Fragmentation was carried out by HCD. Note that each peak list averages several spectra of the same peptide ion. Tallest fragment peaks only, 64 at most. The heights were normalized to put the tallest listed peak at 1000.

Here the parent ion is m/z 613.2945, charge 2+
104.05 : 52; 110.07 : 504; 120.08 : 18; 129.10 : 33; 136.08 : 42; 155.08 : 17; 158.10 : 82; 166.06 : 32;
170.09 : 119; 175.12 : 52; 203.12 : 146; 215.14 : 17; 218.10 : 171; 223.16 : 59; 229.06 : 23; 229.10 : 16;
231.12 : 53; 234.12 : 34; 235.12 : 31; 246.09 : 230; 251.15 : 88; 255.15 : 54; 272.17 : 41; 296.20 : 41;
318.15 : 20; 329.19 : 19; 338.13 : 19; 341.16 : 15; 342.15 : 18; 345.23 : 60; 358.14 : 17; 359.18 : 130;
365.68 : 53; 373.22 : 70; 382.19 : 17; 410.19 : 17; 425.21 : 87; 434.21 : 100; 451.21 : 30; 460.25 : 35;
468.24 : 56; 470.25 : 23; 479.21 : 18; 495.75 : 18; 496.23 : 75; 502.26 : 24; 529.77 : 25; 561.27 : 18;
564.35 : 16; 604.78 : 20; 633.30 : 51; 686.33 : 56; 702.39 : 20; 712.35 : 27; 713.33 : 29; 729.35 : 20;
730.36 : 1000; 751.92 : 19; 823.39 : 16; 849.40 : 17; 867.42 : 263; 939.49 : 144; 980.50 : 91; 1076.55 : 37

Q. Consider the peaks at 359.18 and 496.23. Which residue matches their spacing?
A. The peaks are 137.05 apart, matching histidine (H) with residue mass 137.06.

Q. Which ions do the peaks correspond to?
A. 104.05 (immonium M), 110.07 (immonium H), 175.12 (y1), 218.10 (a2), 223.16 (internal-LH-CO), 229.06 (b2-NH3), 229.10 (internal-PM), 235.12 (internal-HP), 246.09 (b2), 251.15 (internal-LH), 255.15 (y2-NH3), 272.17 (y2), 341.16 (b3-H2O), 342.15 (b3-NH3), 358.14 (internal-PME), 359.18 (b3), 365.68 (y6++), 373.22 (y3), 382.19 (internal-MLH), 425.21 (y7-H2O++), 434.21 (y7++), 468.24 (a4), 479.21 (b4-NH3), 496.23 (b4), 502.26 (y4), 604.78 (precursor-NH3++), 633.30 (y5), 712.35 (y6-H2O), 713.33 (y6-NH3), 730.36 (y6), 849.40 (y7-H2O), 867.42 (y7), 980.50 (y8)

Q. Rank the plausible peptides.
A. NMLHPMETPR
Conf.: 0.99
Other candidates: n/a

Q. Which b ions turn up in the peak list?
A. b2, b3 and b4.